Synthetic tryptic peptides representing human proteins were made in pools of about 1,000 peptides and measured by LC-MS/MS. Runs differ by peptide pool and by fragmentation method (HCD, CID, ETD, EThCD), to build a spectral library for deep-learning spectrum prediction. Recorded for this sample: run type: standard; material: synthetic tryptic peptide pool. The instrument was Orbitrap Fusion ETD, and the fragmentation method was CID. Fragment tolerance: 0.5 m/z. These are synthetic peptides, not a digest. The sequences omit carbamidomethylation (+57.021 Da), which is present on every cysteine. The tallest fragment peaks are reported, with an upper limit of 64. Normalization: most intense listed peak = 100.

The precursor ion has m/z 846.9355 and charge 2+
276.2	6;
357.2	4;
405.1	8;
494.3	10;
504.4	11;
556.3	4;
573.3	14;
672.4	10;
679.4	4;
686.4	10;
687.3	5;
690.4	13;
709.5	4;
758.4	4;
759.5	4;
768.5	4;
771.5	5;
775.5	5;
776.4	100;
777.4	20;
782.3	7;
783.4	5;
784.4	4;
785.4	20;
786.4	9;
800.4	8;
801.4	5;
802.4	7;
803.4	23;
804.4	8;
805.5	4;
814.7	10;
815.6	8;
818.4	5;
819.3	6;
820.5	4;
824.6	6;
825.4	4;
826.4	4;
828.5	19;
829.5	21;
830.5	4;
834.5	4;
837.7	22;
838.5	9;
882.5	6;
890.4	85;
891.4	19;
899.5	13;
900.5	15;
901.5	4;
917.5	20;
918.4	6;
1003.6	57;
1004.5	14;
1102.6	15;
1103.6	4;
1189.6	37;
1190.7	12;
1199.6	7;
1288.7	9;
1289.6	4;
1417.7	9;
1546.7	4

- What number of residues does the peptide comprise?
  A total of 15 residues.

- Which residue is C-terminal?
  Lysine (K)

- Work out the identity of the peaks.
  m/z 494.3: y_4
m/z 679.4: y_6 +GQ
m/z 776.4: y_7 +P
m/z 890.4: y_8 +N
m/z 1003.6: y_9 +L
m/z 1102.6: y_10 +V
m/z 1189.6: y_11 +S
m/z 1288.7: y_12 +V
m/z 1417.7: y_13 +E
m/z 709.5: y_13++
m/z 276.2: b_2 +FQ
m/z 405.1: b_3 +E
m/z 504.4: b_4 +V
m/z 690.4: b_6 +SV
m/z 803.4: b_7 +L
m/z 917.5: b_8 +N
m/z 1199.6: b_11 +PGQ
m/z 1546.7: b_14 +SM(ox)I
m/z 758.4: y_7-H2O
m/z 573.3: b_5-H2O
m/z 672.4: b_6-H2O
m/z 785.4: b_7-H2O
m/z 899.5: b_8-H2O
m/z 900.5: b_8-NH3
m/z 775.5: a_7
m/z 837.7: parent-H2O++
m/z 777.4: y_7 13C
m/z 804.4: b_7 13C
m/z 891.4: y_8 13C
m/z 901.5: b_8-NH3 13C
m/z 918.4: b_8 13C
m/z 1004.5: y_9 13C
m/z 1103.6: y_10 13C
m/z 1190.7: y_11 13C
m/z 1289.6: y_12 13C

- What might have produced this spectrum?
  FQEVSVLNPGQSM(ox)IK
Confidence: 99%

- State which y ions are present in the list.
  y4, y6, y7, y8, y9, y10, y11, y12 and y13.